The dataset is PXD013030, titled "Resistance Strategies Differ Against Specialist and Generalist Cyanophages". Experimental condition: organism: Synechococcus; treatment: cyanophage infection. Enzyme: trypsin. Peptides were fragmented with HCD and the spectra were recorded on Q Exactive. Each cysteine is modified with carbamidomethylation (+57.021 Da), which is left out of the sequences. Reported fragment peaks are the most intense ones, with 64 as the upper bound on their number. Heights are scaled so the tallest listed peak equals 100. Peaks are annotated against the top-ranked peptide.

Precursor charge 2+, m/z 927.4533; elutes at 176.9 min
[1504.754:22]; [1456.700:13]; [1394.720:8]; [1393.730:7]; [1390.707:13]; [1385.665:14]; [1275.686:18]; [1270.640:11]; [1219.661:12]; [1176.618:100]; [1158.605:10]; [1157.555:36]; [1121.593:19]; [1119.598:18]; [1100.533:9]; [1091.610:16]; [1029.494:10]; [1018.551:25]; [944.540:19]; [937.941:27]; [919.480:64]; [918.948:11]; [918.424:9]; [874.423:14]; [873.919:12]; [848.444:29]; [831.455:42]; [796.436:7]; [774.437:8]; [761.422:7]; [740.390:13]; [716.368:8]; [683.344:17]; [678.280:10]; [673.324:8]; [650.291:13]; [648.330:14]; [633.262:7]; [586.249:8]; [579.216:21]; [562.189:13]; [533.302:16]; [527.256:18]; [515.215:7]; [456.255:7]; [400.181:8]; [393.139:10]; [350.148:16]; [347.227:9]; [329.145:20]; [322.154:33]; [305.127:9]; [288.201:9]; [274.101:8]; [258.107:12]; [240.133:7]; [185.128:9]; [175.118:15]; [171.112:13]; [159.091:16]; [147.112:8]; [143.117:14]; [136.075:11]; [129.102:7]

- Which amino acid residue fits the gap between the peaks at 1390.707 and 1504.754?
  The observed gap, 114.047, agrees with the residue mass of asparagine (N), 114.043.

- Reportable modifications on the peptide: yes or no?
  No modifications to list.

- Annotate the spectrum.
  175.118 -> y1 +R | 288.201 -> y2 +I | 533.302 -> y5 +TSG | 648.330 -> y6 +D | 848.444 -> y8 +SI | 919.480 -> y9 +A | 1018.551 -> y10 +V | 1119.598 -> y11 +T | 1176.618 -> y12 +G | 1275.686 -> y13 +V | 1390.707 -> y14 +D | 1504.754 -> y15 +N | 350.148 -> b2 +WY | 579.216 -> b4 +ND | 678.280 -> b5 +V | 1158.605 -> y12-H2O | 562.189 -> b4-NH3 | 322.154 -> a2 | 650.291 -> a5 | 143.117 -> internal VA-CO | 171.112 -> internal VA | 329.145 -> internal NDV | 393.139 -> internal YND | 136.075 -> imm Y | 159.091 -> imm W

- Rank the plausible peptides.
  WYNDVGTVASIDTSGIR
Estimated confidence: 99%
Other candidates: nothing close

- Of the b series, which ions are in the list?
  b2, b4 and b5.

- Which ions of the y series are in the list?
  y1, y2, y5, y6, y8, y9, y10, y11, y12, y13, y14 and y15.